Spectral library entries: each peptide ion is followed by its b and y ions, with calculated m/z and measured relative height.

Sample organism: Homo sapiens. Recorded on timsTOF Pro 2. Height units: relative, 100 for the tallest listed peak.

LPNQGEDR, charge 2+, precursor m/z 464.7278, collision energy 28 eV
<peaks>
Peak: 290.146 / 60 (y2+)
Peak: 419.188 / 9 (y3+)
Peak: 476.210 / 100 (y4+)
Peak: 510.267 / 16 (b5+)
Peak: 604.269 / 40 (y5+)
Peak: 639.310 / 48 (b6+)
Peak: 718.311 / 99 (y6+)
Peak: 815.364 / 73 (y7+)
</peaks>

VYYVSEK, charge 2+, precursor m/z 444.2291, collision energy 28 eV
<peaks>
Peak: 263.139 / 74 (b2+)
Peak: 276.155 / 28 (y2+)
Peak: 363.187 / 100 (y3+)
Peak: 426.202 / 14 (b3+)
Peak: 462.256 / 45 (y4+)
Peak: 625.319 / 88 (y5+)
Peak: 788.383 / 78 (y6+)
</peaks>

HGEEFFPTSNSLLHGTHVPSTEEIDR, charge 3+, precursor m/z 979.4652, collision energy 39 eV
<peaks>
Peak: 403.230 / 67 (y3+)
Peak: 453.173 / 61 (b4+)
Peak: 600.241 / 100 (b5+)
Peak: 739.355 / 94 (y13++)
Peak: 747.310 / 31 (b6+)
Peak: 798.876 / 31 (b14++)
Peak: 877.910 / 69 (b16++)
Peak: 946.440 / 31 (b17++)
Peak: 996.493 / 33 (y18++)
</peaks>

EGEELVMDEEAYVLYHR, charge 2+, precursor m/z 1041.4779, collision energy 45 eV
<peaks>
Peak: 312.178 / 55 (y2+)
Peak: 316.114 / 56 (b3+)
Peak: 445.157 / 100 (b4+)
Peak: 475.241 / 56 (y3+)
Peak: 558.241 / 14 (b5+)
Peak: 588.325 / 71 (y4+)
Peak: 657.309 / 68 (b6+)
Peak: 687.394 / 42 (y5+)
Peak: 788.349 / 52 (b7+)
Peak: 850.457 / 28 (y6+)
Peak: 921.494 / 45 (y7+)
Peak: 1032.419 / 26 (b9+)
Peak: 1179.579 / 54 (y9+)
</peaks>

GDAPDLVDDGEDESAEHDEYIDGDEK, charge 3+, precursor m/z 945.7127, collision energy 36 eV
<peaks>
Peak: 448.204 / 75 (y4+)
Peak: 563.231 / 16 (y5+)
Peak: 569.257 / 100 (b6+)
Peak: 668.325 / 58 (b7+)
Peak: 783.352 / 17 (b8+)
Peak: 818.834 / 41 (y14++)
Peak: 839.378 / 48 (y7+)
Peak: 876.348 / 38 (y15++)
Peak: 876.845 / 59 (b17++)
Peak: 968.421 / 55 (y8+)
Peak: 969.380 / 91 (y17++)
Peak: 1084.406 / 91 (y19++)
Peak: 1084.443 / 72 (b11+)
Peak: 1133.941 / 16 (y20++)
Peak: 1247.996 / 38 (y22++)
Peak: 1296.523 / 16 (y23++)
</peaks>

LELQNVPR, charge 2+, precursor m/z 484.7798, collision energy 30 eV
<peaks>
Peak: 243.134 / 18 (b2+)
Peak: 272.172 / 34 (y2+)
Peak: 356.218 / 11 (b3+)
Peak: 371.240 / 30 (y3+)
Peak: 484.277 / 12 (b4+)
Peak: 485.283 / 83 (y4+)
Peak: 598.320 / 6 (b5+)
Peak: 613.342 / 100 (y5+)
Peak: 697.388 / 16 (b6+)
Peak: 726.426 / 48 (y6+)
Peak: 855.468 / 20 (y7+)
</peaks>

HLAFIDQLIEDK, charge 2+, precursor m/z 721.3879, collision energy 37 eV
<peaks>
Peak: 251.150 / 100 (b2+)
Peak: 262.140 / 43 (y2+)
Peak: 391.182 / 18 (y3+)
Peak: 504.266 / 38 (y4+)
Peak: 582.340 / 38 (b5+)
Peak: 617.350 / 80 (y5+)
Peak: 697.367 / 55 (b6+)
Peak: 825.425 / 48 (b7+)
Peak: 860.436 / 57 (y7+)
Peak: 1051.594 / 15 (b9+)
Peak: 1191.626 / 43 (y10+)
</peaks>

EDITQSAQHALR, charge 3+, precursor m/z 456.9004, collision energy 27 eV
<peaks>
Peak: 245.077 / 40 (b2+)
Peak: 248.653 / 19 (y4++)
Peak: 288.203 / 16 (y2+)
Peak: 312.682 / 23 (y5++)
Peak: 348.201 / 18 (y6++)
Peak: 358.161 / 4 (b3+)
Peak: 359.240 / 39 (y3+)
Peak: 391.717 / 36 (y7++)
Peak: 455.746 / 25 (y8++)
Peak: 459.209 / 17 (b4+)
Peak: 496.299 / 78 (y4+)
Peak: 506.270 / 44 (y9++)
Peak: 562.812 / 21 (y10++)
Peak: 624.358 / 19 (y5+)
Peak: 695.395 / 35 (y6+)
Peak: 782.427 / 100 (y7+)
Peak: 910.485 / 15 (y8+)
Peak: 1011.533 / 9 (y9+)
</peaks>

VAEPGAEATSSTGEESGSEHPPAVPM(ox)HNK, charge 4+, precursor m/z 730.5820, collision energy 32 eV
<peaks>
Peak: 300.155 / 76 (b3+)
Peak: 454.230 / 85 (b5+)
Peak: 455.234 / 84 (y8++)
Peak: 525.267 / 69 (b6+)
Peak: 545.250 / 80 (y4+)
Peak: 636.811 / 96 (y11++)
Peak: 642.303 / 87 (y5+)
Peak: 654.309 / 45 (b7+)
Peak: 708.838 / 67 (y13++)
Peak: 725.346 / 45 (b8+)
Peak: 752.354 / 38 (y14++)
Peak: 816.875 / 51 (y15++)
Peak: 826.394 / 51 (b9+)
Peak: 881.397 / 100 (y16++)
Peak: 909.907 / 100 (y17++)
Peak: 1003.947 / 18 (y19++)
</peaks>

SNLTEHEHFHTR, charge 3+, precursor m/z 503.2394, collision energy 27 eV
<peaks>
Peak: 276.167 / 32 (y2+)
Peak: 280.651 / 26 (y4++)
Peak: 315.166 / 34 (b3+)
Peak: 349.180 / 29 (y5++)
Peak: 413.226 / 38 (y3+)
Peak: 482.231 / 100 (y7++)
Peak: 546.752 / 26 (y8++)
Peak: 560.294 / 63 (y4+)
Peak: 597.276 / 67 (y9++)
Peak: 653.818 / 66 (y10++)
Peak: 697.353 / 39 (y5+)
Peak: 710.839 / 31 (y11++)
Peak: 811.358 / 5 (b7+)
Peak: 826.395 / 51 (y6+)
Peak: 963.454 / 20 (y7+)
Peak: 1092.497 / 5 (y8+)
</peaks>

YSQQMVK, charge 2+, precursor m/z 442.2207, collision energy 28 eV
<peaks>
Peak: 246.181 / 16 (y2+)
Peak: 251.103 / 9 (b2+)
Peak: 377.222 / 15 (y3+)
Peak: 505.280 / 10 (y4+)
Peak: 507.220 / 12 (b4+)
Peak: 633.339 / 16 (y5+)
Peak: 638.260 / 15 (b5+)
Peak: 720.371 / 100 (y6+)
</peaks>

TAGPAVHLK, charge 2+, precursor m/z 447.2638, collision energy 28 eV
<peaks>
Peak: 260.197 / 24 (y2+)
Peak: 397.256 / 63 (y3+)
Peak: 398.203 / 39 (b5+)
Peak: 496.324 / 55 (y4+)
Peak: 497.272 / 9 (b6+)
Peak: 567.361 / 56 (y5+)
Peak: 634.331 / 7 (b7+)
Peak: 664.414 / 62 (y6+)
Peak: 721.436 / 100 (y7+)
Peak: 747.415 / 23 (b8+)
Peak: 792.473 / 32 (y8+)
</peaks>